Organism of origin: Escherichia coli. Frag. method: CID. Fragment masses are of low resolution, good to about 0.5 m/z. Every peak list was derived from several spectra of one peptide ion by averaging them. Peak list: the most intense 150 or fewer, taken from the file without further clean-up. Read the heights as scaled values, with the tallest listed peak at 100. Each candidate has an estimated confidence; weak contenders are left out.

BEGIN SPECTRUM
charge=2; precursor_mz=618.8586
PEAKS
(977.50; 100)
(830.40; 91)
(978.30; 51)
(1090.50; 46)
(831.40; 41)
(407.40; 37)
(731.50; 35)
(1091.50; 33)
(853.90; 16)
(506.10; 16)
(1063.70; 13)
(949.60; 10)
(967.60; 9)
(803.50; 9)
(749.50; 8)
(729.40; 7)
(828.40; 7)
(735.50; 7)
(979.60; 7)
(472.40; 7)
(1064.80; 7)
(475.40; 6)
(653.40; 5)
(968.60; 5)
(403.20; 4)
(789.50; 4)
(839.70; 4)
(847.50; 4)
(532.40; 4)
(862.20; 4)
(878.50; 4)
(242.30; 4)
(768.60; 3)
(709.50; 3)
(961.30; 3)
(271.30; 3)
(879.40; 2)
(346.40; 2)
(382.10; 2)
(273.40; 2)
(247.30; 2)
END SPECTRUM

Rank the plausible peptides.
{"LRENFAVFLK": "almost certain"}

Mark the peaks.
m/z 407.40: y3
m/z 506.10: y4
m/z 967.60: y8
m/z 731.50: b6
m/z 830.40: b7
m/z 977.50: b8
m/z 1090.50: b9
m/z 382.10: b3-NH3
m/z 949.60: a8 or y8-H2O
m/z 831.40: b7 iso1
m/z 968.60: y8 iso1
m/z 1091.50: b9 iso1

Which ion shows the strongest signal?
m/z: 977.50 | Ion: b8 | Description: the first 8 residues (LRENFAVF), charge 1+

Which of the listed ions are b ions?
b6, b7, b8 and b9.